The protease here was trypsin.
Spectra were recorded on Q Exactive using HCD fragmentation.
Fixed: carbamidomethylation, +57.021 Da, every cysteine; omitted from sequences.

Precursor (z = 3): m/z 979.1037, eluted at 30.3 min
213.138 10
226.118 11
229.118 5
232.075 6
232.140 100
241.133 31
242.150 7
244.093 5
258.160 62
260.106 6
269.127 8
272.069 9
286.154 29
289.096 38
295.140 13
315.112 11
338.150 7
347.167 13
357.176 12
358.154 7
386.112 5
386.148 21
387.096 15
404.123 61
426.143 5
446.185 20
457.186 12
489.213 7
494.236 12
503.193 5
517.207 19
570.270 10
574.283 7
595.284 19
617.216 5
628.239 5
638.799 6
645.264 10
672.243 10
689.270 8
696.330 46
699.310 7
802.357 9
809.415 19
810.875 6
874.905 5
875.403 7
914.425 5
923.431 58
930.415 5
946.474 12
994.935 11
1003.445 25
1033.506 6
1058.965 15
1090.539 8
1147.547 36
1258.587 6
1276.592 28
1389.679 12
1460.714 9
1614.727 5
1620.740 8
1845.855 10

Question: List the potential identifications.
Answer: WVCQDLQCPGACALEGGSHITTFDGR [99%]

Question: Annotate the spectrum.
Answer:
226.12	internal-PGA
229.12	internal-DL
232.08	internal-AC
232.14	y2
242.15	internal-LQ
244.09	internal-QD
258.16	a2
260.11	internal-VC
286.15	b2
289.10	internal-CQ
315.11	internal-CPG
347.17	y3
357.18	internal-QDL
386.15	internal-QCP
404.12	internal-CQD
446.19	b3
457.19	internal-PGACA
494.24	y4
503.19	internal-VCQD
517.21	internal-CQDL
570.27	internal-PGACAL
574.28	y11++
595.28	y5
638.80	y12++
672.24	b5-NH3
689.27	b5
696.33	y6
802.36	b6
809.42	y7
810.88	y15++
874.91	y17++
875.40	y17++ M+1
914.43	y18-H2O++
923.43	y18++
930.42	b7
946.47	y8
994.94	y19-NH3++
1003.45	y19++
1033.51	y9
1058.97	y20-NH3++
1147.55	y11
1258.59	y12-H2O
1276.59	y12
1389.68	y13
1460.71	y14
1620.74	y15
1845.86	y18